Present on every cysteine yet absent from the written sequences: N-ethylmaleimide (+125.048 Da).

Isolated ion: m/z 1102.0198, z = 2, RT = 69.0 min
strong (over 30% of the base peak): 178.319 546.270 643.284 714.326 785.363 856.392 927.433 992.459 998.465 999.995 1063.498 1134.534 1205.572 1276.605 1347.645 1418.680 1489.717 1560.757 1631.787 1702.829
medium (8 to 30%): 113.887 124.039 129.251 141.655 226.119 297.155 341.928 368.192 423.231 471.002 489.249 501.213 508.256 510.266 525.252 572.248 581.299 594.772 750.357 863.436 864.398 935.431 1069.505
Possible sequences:
  GM(+15.99)PGAAAAAAAAAAAAGANGFGPGMGK (99%)
Modified residues: oxidation on M2; Formula: C92H147N29O30S2; Monoisotopic mass: 2202.0310 Da; Matched intensity: 82%; Bond coverage: 17 of 26; Measured neutral mass: 2202.025 Da; Stretches of unproven order: G1-M2, P3-A6, G20-F21, P23-K27
Annotated peaks:
- 489.249: y5
- 546.270: y6
- 750.357: y8
- 864.398: y9
- 935.431: y10
- 992.459: y11
- 1063.498: y12
- 1134.534: y13
- 1205.572: y14
- 1276.605: y15
- 1347.645: y16
- 1418.680: y17
- 1489.717: y18
- 1560.757: y19
- 1631.787: y20
- 1702.829: y21
- 999.995: y25²⁺
- 501.213: b6
- 572.248: b7
- 643.284: b8
- 714.326: b9
- 785.363: b10
- 856.392: b11
- 927.433: b12
- 998.465: b13
- 1069.505: b14
- 594.772: y14-NH3²⁺
- 863.436: b12-CH4SO
- 226.119: int(PGA)
- 297.155: int(PGAA)
- 368.192: int(PGAAA)

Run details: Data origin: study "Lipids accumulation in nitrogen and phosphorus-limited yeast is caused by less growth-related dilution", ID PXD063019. Species listed for the study: Yarrowia lipolytica and Rhodotorula toruloides. Recorded for this sample: strain: IFO0880; material: cells; method: label-free data-dependent acquisition, Orbitrap Fusion Lumos. Digestion of the proteins employed trypsin. Dissociation method: HCD.